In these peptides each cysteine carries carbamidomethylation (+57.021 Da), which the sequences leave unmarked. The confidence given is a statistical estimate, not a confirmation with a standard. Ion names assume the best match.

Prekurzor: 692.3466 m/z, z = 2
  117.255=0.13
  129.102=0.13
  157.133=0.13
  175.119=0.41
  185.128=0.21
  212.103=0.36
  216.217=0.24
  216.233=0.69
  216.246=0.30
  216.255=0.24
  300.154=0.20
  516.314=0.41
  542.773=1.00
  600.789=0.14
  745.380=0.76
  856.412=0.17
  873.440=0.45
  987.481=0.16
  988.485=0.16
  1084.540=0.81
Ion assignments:
175.119	y1
516.314	y4
745.380	y7
873.440	y8
987.481	y9
1084.540	y10
542.773	y10 2+
185.128	b2
300.154	b3
856.412	y8-NH3
157.133	a2
212.103	PN internal
988.485	y9 M+1
Best candidate: IADPNQGGDLLDR [very high, 99%]
Molecular formula: C57H94N18O22 | Precursor mass error: -0.3 ppm | Cleavages seen: 7 of 12 | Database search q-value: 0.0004 | Order not shown by the fragments: I1-A2, G7-D9, L10-D12

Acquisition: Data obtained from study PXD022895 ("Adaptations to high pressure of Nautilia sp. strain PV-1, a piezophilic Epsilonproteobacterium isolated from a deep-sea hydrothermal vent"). Derived from Nautilia sp. PV-1. Recorded for this sample: strain: PV-1; material: cells; genome: NZ_CP026530. Cleaved with trypsin. Data were collected on Q Exactive HF.